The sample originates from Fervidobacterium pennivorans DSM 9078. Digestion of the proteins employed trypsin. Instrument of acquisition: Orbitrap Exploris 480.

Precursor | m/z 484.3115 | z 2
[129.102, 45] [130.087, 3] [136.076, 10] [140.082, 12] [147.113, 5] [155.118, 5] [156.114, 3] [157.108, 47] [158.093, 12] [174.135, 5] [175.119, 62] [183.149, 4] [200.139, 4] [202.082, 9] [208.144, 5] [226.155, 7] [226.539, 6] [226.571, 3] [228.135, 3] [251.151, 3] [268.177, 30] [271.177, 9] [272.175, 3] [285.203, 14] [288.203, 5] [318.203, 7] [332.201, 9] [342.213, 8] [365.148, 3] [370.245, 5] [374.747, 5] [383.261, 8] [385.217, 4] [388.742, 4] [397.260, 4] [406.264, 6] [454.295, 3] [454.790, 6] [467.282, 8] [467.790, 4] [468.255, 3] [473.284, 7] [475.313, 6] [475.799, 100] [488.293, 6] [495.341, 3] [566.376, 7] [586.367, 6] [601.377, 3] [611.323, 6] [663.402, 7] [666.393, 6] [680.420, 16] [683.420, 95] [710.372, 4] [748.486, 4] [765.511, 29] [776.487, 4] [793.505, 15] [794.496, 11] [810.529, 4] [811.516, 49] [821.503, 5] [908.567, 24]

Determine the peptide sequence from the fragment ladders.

Neutral mass 966.608 Da (precursor m/z 484.3115, 2+).

From the C-terminus, the y series, with water plus one proton (19.018) as its origin:
y1 175.119: +156.101 = R
y2 288.203: +113.084 = L/I
y4 473.284: +185.081 = a gap that may be A + N, or G + Q (this step gives no order)
y5 586.367: +113.083 = L/I
y6 683.420: +97.053 = P
y7 811.516: +128.096 = K
Difference between MH+ and the last y ion: 156.10 = R

Starting from a proton (1.007), the b series reads from the N-terminus:
b2 285.203: +284.196 = a gap that may be K + R (this step gives no order)
b4 495.341: +210.138 = a gap that may be L/I + P (this step gives no order)
b5 566.376: +71.035 = A
b6 680.420: +114.044 = N
b7 793.505: +113.085 = L/I
From the last b ion up to MH+ less water: 156.10 = R

RKPLANLR, calculated mass 966.609 Da, is the peptide that was matched. The ladders do not distinguish L from I.

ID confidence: confident
Peak labels: 157.108 y1-18; 158.093 y1-17; 175.119 y1; 200.139 internal NL-28; 226.155 internal KP; 228.135 internal NL; 268.177 b2-17; 271.177 y2-17; 285.203 b2; 288.203 y2; 332.201 b6-17^2; 342.213 y6^2; 385.217 y3-17; 388.742 b7-17^2; 397.260 b7^2; 406.264 y7^2; 473.284 y4; 475.799 p-17^2; 495.341 b4; 566.376 b5; 586.367 y5; 666.393 y6-17; 680.420 b6; 683.420 y6; 765.511 a7; 793.505 b7; 794.496 y7-17; 811.516 y7